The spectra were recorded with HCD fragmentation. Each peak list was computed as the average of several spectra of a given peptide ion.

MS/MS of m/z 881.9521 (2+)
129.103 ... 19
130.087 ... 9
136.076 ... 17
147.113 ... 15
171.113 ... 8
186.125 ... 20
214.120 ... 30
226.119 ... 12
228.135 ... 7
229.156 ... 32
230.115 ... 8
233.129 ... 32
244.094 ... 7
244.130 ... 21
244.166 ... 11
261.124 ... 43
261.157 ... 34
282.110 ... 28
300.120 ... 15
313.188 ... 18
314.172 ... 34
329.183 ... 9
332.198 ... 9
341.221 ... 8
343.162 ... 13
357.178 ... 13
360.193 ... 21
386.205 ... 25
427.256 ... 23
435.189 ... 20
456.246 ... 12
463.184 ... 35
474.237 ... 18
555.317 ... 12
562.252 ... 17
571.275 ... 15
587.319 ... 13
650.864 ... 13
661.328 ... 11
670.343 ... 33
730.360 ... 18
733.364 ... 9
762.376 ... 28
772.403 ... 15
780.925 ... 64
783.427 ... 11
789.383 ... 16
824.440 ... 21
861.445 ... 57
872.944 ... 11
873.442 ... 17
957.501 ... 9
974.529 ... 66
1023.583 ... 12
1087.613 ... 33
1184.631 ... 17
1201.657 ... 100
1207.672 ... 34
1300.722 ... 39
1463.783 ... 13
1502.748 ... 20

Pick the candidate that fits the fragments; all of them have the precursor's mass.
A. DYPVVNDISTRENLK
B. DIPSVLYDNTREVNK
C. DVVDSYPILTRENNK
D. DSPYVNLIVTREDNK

Candidate D. Matching b and y ions: 2 for A, 4 for B, 5 for C and 18 for D.

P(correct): 99%
Peak labels: 129.103: y1-H2O+, 130.087: y1-NH3+, 136.076: imm(Y), 147.113: y1+, 186.125: internal VN-CO, 214.120: internal VN, 228.135: internal NL, 233.129: internal PY-CO, 244.130: y2-NH3+, 261.124: internal PY, 261.157: y2+, 282.110: b3-H2O+, 300.120: b3+, 341.221: internal NLI, 360.193: internal PYV, 435.189: a4+, 463.184: b4+, 474.237: internal PYVN, 562.252: b5+, 587.319: internal PYVNL, 650.864: y11++, 661.328: y5+, 762.376: y6+, 780.925: y13++, 789.383: b7+, 824.440: y14++, 861.445: y7+, 872.944: precursor-H2O++, 873.442: precursor-NH3++, 957.501: y8-NH3+, 974.529: y8+, 1087.613: y9+, 1184.631: y10-NH3+, 1201.657: y10+, 1300.722: y11+, 1463.783: y12+, 1502.748: b13+